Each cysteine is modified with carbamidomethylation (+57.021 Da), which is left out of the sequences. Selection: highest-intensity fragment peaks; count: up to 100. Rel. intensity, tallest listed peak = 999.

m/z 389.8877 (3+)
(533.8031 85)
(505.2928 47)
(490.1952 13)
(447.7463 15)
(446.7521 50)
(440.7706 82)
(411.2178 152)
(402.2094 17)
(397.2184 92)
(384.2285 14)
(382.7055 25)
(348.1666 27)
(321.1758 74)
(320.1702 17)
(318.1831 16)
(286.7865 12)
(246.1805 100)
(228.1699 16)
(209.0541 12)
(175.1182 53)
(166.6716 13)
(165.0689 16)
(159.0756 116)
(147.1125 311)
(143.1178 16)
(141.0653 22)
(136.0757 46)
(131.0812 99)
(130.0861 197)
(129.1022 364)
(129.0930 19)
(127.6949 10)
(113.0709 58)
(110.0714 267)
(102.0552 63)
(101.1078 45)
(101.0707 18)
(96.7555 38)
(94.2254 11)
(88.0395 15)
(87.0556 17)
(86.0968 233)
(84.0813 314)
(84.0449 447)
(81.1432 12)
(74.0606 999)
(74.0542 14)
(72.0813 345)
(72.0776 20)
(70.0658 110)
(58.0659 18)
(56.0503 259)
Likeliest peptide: TGELRVEHVK
Confidence: firm
Also possible: n/a
Chemical formula: C50H86N16O16
Monoisotopic mass: 1166.6408 Da
Share of listed intensity explained: 76%
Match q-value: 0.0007
Order taken from the database: R5-H8
Interpreted peaks: 147.11 y1; 74.06 y1^2; 246.18 y2; 384.23 y6^2; 440.77 y7^2; 505.29 y8^2; 533.80 y9^2; 159.08 b2; 129.10 y1-H2O; 130.09 y1-NH3; 228.17 y2-H2O; 141.07 b2-H2O; 131.08 a2; 72.08 immonium V; 84.04 immonium E-H2O; 84.08 immonium K-NH3; 86.10 immonium L/I; 101.11 immonium K; 102.06 immonium E; 110.07 immonium H

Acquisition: The sample was sourced from Trichoplax sp. H2. Sample details: material: whole animals. Protease used: trypsin. Acquired on Q Exactive with HCD.